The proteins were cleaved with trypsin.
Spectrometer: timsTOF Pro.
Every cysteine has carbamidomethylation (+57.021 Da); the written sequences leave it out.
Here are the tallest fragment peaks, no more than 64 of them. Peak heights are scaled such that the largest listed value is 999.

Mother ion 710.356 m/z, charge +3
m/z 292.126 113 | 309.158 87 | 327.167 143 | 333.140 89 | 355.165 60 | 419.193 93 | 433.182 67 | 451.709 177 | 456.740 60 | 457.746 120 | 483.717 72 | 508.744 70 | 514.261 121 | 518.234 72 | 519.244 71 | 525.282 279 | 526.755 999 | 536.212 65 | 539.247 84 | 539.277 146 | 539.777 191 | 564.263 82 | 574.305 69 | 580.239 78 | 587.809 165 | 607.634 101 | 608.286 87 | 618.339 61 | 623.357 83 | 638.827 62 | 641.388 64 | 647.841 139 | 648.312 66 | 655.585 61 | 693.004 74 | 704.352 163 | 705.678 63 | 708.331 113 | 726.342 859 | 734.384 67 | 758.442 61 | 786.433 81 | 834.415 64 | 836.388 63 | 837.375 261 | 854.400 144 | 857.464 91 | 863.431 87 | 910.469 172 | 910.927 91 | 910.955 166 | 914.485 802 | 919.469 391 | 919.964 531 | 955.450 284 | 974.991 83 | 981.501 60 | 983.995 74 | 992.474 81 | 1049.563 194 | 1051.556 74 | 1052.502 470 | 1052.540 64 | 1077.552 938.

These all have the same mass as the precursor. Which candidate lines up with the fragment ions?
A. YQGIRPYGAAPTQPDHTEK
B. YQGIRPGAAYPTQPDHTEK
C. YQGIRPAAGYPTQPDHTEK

Choice C, YQGIRPAAGYPTQPDHTEK. Count of matched b and y ions: 13 for A, 16 for B and 18 for C.

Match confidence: 0.99
Peak labels: y4 514.261, y6 726.342, y7 854.400, y8 955.450, y9 1052.502, y9++ 526.755, y10++ 608.286, y15++ 834.415, y17++ 919.469, b2 292.126, b5 618.339, b7 786.433, b8 857.464, b9 914.485, b9++ 457.746, b10 1077.552, b10++ 539.277, b11++ 587.809, y6-H2O 708.331, y6-NH3++ 355.165, y7-H2O 836.388, y7-NH3 837.375, y7-NH3++ 419.193, y9-NH3++ 518.234, y17-H2O++ 910.469, y17-NH3++ 910.955, y18-NH3++ 974.991, p-H2O+++ 704.352, internal-PTQ-H2O 309.158, internal-PTQ 327.167, internal-PTQPD 539.247, internal-PDHTE 580.239, b10++ iso1 539.777, y17++ iso1 919.964